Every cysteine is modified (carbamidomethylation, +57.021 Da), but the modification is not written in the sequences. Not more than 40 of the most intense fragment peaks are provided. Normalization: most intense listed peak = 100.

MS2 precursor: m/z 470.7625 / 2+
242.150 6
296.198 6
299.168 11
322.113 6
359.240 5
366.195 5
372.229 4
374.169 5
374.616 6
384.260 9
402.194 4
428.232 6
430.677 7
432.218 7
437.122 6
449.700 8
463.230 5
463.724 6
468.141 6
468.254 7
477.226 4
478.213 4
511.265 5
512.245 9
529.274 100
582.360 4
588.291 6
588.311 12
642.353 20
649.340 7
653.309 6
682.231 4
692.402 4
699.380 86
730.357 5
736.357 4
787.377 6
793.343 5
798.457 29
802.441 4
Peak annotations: 432.218 [y4] | 529.274 [y5] | 642.353 [y6] | 699.380 [y7] | 798.457 [y8] | 242.150 [b3] | 299.168 [b4] | 511.265 [y5-H2O] | 512.245 [y5-NH3]
Suggested sequence: AAVGLPEGAR
Confidence in the match: secure, 99%
Mods: none
Calculated monoisotopic mass: 939.5138 Da
Mass error: -3.5 ppm
Bonds covered: 5 of 9
Neutral mass: 939.510 Da

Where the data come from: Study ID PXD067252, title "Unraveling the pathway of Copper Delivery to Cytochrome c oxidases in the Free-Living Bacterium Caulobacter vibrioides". The specimen is from Caulobacter vibrioides NA1000. Sample conditions: strain: NA1000; material: whole cells. Digestion: trypsin. Spectrometer: timsTOF Pro.